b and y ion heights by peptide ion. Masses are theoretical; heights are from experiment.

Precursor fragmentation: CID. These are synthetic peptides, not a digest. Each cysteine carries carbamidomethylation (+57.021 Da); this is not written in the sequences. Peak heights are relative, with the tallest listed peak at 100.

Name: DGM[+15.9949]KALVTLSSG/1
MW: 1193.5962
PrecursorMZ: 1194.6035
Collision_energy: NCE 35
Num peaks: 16
363.1874 1 y4
448.1860 7 b4
464.2351 1 y5
519.2231 16 b5
563.3035 3 y6
632.3073 34 b6
676.3876 3 y7
731.3756 100 b7
747.4247 4 y8
832.4233 26 b8
875.5197 8 y9
945.5074 64 b9
1022.5551 4 y10
1032.5394 22 b10
1079.5765 15 y11
1119.5714 14 b11

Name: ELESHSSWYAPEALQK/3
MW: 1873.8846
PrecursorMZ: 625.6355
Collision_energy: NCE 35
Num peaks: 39
230.1499 1 y4++
243.1339 2 b2
275.1714 1 y2
342.1534 1 b6++
343.1976 31 y6++
372.1765 1 b3
378.7162 18 y7++
388.2554 1 y3
459.2086 4 b4
459.2926 4 y4
460.2478 14 y8++
478.7090 6 b8++
553.2875 6 y9++
560.2407 21 b9++
588.3351 16 y5
595.7593 69 b10++
596.8035 17 y10++
640.3195 1 y11++
644.2856 1 b11++
683.2995 2 b6
685.3879 100 y6
708.8069 3 b12++
708.8489 3 y12++
744.3255 1 b13++
752.3650 11 y13++
756.4250 25 y7
770.3315 2 b7
800.8676 2 b14++
816.8863 12 y14++
864.8969 4 b15++
873.4283 3 y15++
919.4883 14 y8
956.4108 4 b8
1105.5676 1 y9
1119.4741 2 b9
1190.5112 4 b10
1192.5997 1 y10
1279.6317 1 y11
1287.5641 1 b11

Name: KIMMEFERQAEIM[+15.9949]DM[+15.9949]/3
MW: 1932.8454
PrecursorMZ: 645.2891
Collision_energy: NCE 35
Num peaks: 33
187.1170 1 b3++
242.1863 8 b2
281.0802 13 y2
317.1586 1 b5++
373.2268 1 b3
428.1156 16 y3
455.2141 1 b7++
504.2673 2 b4
513.2231 7 y8++
533.2646 4 b8++
541.1996 11 y4
597.2939 7 b9++
632.8125 14 b10++
633.3099 30 b5
651.2787 3 y10++
670.2422 4 y5
697.3338 41 b11++
715.8000 2 y11++
741.2794 3 y6
780.3783 3 b6
781.3202 3 y12++
827.3935 100 b13++
869.3380 3 y7
884.9070 40 b14++
903.3825 6 y14++
909.4209 2 b7
1025.4391 1 y8
1065.5220 1 b8
1154.4817 1 y9
1193.5806 1 b9
1264.6177 1 b10
1430.5927 1 y11
1561.6332 1 y12

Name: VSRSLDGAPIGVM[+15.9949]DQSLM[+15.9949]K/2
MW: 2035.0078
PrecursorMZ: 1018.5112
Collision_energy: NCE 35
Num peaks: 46
294.1482 1 y2
343.2088 2 b3
407.2323 1 y3
430.2408 3 b4
442.2352 1 b9++
494.2643 2 y4
498.7773 1 b10++
527.2880 1 b11++
543.3250 4 b5
577.2832 1 y10++
622.3229 13 y5
650.3399 1 b13++
658.3519 100 b6
661.3282 1 y12++
707.8534 1 b14++
715.3734 3 b7
737.3498 3 y6
747.3524 1 y14++
786.4105 33 b8
803.8944 1 y15++
815.3987 1 b16++
847.4104 1 y16++
871.9407 1 b17++
883.4632 1 b9
884.3852 5 y7
925.4609 4 y17++
945.4584 9 b18++
968.9770 5 y18++
983.4536 2 y8
996.5472 17 b10
1040.4751 8 y9
1053.5687 2 b11
1152.6372 11 b12
1153.5592 7 y10
1250.6119 23 y11
1299.6726 3 b13
1321.6490 2 y12
1378.6705 56 y13
1414.6995 24 b14
1493.6974 1 y14
1542.7581 3 b15
1606.7815 1 y15
1629.7900 2 b16
1693.8135 1 y16
1742.8741 3 b17
1889.9095 1 b18

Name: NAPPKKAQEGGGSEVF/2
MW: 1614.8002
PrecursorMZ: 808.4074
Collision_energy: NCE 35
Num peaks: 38
265.1547 1 y2
283.1401 1 b3
380.1928 1 b4
394.1973 1 y3
418.2429 1 b8++
481.2293 1 y4
508.2878 1 b5
511.2749 1 b10++
538.2507 1 y5
539.7856 1 b11++
554.7671 1 y11++
595.2722 1 y6
611.8124 1 b13++
618.8146 1 y12++
636.3828 1 b6
652.2937 3 y7
667.3409 5 y13++
676.3337 6 b14++
707.4199 11 b7
715.8674 100 y14++
725.8679 12 b15++
751.3859 4 y15++
781.3363 2 y8
835.4785 2 b8
909.3948 1 y9
964.5211 4 b9
980.4319 1 y10
1021.5425 1 b10
1078.5640 1 b11
1108.5270 3 y11
1135.5854 1 b12
1222.6174 1 b13
1236.6219 1 y12
1333.6747 4 y13
1351.6600 1 b14
1430.7274 4 y14
1450.7285 1 b15
1501.7645 1 y15

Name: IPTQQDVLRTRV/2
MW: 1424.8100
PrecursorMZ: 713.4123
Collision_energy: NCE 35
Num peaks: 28
211.1441 1 b2
274.1874 3 y2
312.1918 1 b3
372.2480 7 y6++
375.2350 8 y3
429.7614 1 y7++
440.2504 5 b4
493.7907 2 y8++
526.2984 1 b9++
531.3362 2 y4
557.8200 7 y9++
568.3090 6 b5
608.3439 22 y10++
644.4202 15 y5
654.8727 43 b11++
656.8702 27 y11++
683.3359 100 b6
743.4886 64 y6
782.4043 3 b7
858.5156 4 y7
895.4883 2 b8
986.5742 2 y8
1051.5895 7 b9
1114.6327 1 y9
1152.6372 3 b10
1215.6804 2 y10
1308.7383 1 b11
1312.7332 1 y11

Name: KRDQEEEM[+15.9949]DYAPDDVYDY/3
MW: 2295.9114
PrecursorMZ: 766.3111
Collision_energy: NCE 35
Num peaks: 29
297.1081 11 y2
329.1694 1 b5++
393.6907 2 b6++
400.2303 1 b3
458.2120 1 b7++
460.1714 8 y3
528.2889 1 b4
531.7297 1 b8++
589.2432 1 b9++
657.3315 3 b5
670.7748 24 b10++
706.2933 54 b11++
754.8198 8 b12++
786.3741 1 b6
789.2938 1 y6
812.3332 4 b13++
869.8467 17 b14++
886.3465 19 y7
915.4166 1 b7
919.3809 86 b15++
957.3836 9 y8
1000.9125 79 b16++
1058.4260 100 b17++
1062.4520 1 b8
1084.9155 2 y17++
1120.4469 1 y9
1177.4790 1 b9
1235.4739 1 y10
1382.5093 1 y11